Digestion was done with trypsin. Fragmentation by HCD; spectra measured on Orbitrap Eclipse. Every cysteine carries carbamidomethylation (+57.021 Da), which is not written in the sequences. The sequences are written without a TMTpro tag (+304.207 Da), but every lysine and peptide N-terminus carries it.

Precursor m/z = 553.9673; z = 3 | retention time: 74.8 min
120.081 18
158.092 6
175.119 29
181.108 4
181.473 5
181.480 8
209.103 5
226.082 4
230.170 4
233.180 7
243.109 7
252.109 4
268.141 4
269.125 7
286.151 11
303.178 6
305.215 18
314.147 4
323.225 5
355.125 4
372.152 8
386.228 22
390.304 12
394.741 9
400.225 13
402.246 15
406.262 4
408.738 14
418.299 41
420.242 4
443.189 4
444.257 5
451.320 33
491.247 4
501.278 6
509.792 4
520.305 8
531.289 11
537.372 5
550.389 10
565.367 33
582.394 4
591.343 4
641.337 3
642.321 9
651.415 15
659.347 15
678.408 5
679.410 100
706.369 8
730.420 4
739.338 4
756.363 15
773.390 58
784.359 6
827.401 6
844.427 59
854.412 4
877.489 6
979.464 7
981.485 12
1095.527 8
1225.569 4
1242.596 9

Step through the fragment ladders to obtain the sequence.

The 3+ precursor at m/z 553.9673 corresponds to a neutral mass of 1658.880 Da.

Beginning at water plus a proton (19.018), read the y ions from the C-terminus:
y1 175.119: +156.101 = R
y2 303.178: +128.059 = Q
y3 402.246: +99.068 = V
y4 531.289: +129.043 = E
y5 659.347: +128.058 = Q
y6 773.390: +114.043 = N
y7 844.427: +71.037 = A
y8 981.485: +137.058 = H
y9 1095.527: +114.042 = N
y10 1242.596: +147.069 = F
MH+ minus the last y ion: 417.29 = L/I with the terminal +304.21

b-ion ladder, read starting at the N-terminus, from a single proton (1.007):
b1 418.299: +417.292 = L/I with the terminal +304.21
b2 565.367: +147.068 = F
b3 679.410: +114.043 = N

LFNHANQEVQR is the matched peptide, and its calculated mass is 1658.881 Da. Caveat: nothing in these steps tells L from I.

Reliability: 99%
Marked peaks:
| m/z | ion |
|---|---|
| 175.119 | y1 |
| 303.178 | y2 |
| 402.246 | y3 |
| 531.289 | y4 |
| 659.347 | y5 |
| 773.390 | y6 |
| 844.427 | y7 |
| 981.485 | y8 |
| 491.247 | y8++ |
| 1095.527 | y9 |
| 1242.596 | y10 |
| 418.299 | b1 |
| 565.367 | b2 |
| 679.410 | b3 |
| 408.738 | b4++ |
| 444.257 | b5++ |
| 501.278 | b6++ |
| 158.092 | y1-NH3 |
| 286.151 | y2-NH3 |
| 641.337 | y5-H2O |
| 642.321 | y5-NH3 |
| 756.363 | y6-NH3 |
| 827.401 | y7-NH3 |
| 1225.569 | y10-NH3 |
| 400.225 | b4-NH3++ |
| 390.304 | a1 |
| 537.372 | a2 |
| 651.415 | a3 |
| 181.108 | int. HA-CO |
| 209.103 | int. HA |
| 243.109 | int. NQ |
| 252.109 | int. NH |
| 314.147 | int. ANQ |
| 372.152 | int. NQE |
| 443.189 | int. ANQE |
| 120.081 | imm. F |
| 305.215 | tag ion |